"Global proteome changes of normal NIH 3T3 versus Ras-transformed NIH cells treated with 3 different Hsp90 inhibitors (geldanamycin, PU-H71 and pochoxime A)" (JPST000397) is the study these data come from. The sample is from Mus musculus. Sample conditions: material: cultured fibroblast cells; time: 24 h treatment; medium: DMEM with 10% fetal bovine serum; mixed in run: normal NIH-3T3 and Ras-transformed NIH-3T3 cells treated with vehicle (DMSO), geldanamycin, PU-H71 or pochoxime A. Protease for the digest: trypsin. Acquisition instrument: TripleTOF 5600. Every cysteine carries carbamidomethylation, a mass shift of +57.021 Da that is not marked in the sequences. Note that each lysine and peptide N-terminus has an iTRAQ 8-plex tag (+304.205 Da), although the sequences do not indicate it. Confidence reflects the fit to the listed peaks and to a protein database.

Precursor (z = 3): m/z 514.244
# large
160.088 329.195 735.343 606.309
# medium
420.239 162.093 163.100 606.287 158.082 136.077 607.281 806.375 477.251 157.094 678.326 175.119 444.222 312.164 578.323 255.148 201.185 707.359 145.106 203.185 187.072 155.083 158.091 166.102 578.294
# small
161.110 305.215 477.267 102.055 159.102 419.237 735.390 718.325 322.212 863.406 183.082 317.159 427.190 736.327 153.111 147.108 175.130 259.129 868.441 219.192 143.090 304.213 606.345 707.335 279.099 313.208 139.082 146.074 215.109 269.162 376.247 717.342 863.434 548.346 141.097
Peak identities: 102.055 [immonium E], 136.077 [immonium Y], 155.083 [internal GP], 158.091 [y(1)-NH3], 175.119 [y(1)], 187.072 [internal GE], 255.148 [y(2)-NH3], 279.099 [internal YD], 305.215 [whole tag], 312.164 [y(3)-NH3], 329.195 [y(3)], 420.239 [b(1)], 427.190 [y(4)-NH3], 444.222 [y(4)], 477.267 [b(2)], 606.309 [b(3)], 607.281 [y(5)], 678.326 [y(6)], 717.342 [b(4)-H2O], 718.325 [y(7)-NH3], 735.343 [b(4)], 806.375 [b(5)], 863.406 [b(6)]
Candidate: DGEEAGAYDGPR (firm, 99%)
Formula: C57[13C]7H97N18[15N]O25; Matched intensity: 47%; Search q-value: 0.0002; Species: Mus musculus; Observed mass: 1539.710 Da; Order taken from the database: G10-P11